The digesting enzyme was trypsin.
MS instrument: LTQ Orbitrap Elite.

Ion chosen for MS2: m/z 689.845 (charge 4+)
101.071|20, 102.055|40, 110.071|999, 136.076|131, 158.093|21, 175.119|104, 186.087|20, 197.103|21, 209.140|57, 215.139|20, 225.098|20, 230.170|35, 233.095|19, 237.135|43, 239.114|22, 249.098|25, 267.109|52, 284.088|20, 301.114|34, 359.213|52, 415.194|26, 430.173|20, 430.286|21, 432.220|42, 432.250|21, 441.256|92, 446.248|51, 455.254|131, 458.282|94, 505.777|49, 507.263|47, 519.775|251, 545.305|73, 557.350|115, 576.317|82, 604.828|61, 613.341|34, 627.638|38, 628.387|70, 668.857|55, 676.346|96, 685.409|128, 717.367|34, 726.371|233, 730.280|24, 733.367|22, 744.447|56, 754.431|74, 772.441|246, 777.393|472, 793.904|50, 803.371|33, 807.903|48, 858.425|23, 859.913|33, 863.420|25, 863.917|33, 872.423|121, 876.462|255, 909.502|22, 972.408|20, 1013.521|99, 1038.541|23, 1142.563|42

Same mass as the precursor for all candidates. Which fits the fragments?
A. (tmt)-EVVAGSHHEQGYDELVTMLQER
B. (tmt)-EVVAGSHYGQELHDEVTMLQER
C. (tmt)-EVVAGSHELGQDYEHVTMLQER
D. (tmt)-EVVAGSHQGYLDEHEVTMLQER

C, i.e. (tmt)-EVVAGSHELGQDYEHVTMLQER.

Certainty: confident
Interpreted peaks: 101.071 [Q immonium], 102.055 [E immonium], 110.071 [H immonium], 136.076 [Y immonium], 158.093 [y1-NH3], 175.119 [y1], 186.087 [int. GQ], 197.103 [int. SH-CO], 209.140 [int. HV-CO], 225.098 [int. SH], 230.170 [tag ion], 233.095 [int. TM], 237.135 [int. HV], 239.114 [int. HE-CO], 249.098 [int. HE-H2O], 267.109 [int. HE], 301.114 [int. GQD], 359.213 [b1], 415.194 [y3-NH3], 430.173 [int. YEH], 430.286 [a2], 432.220 [y3], 446.248 [b7-H2O++], 455.254 [b7++], 458.282 [b2], 507.263 [y8++], 519.775 [b8++], 545.305 [y4], 557.350 [b3], 576.317 [b9++], 604.828 [b10++], 627.638 [b15+++], 628.387 [b4], 668.857 [b11++], 676.346 [y5], 685.409 [b5], 717.367 [b12-H2O++], 726.371 [b12++], 744.447 [a6], 754.431 [b6-H2O], 772.441 [b6], 777.393 [y6], 803.371 [y13++], 807.903 [b13++], 859.913 [y14++], 863.420 [b14-H2O++], 863.917 [b14-NH3++], 872.423 [b14++], 876.462 [y7], 909.502 [b7], 1013.521 [y8], 1038.541 [b8], 1142.563 [y9]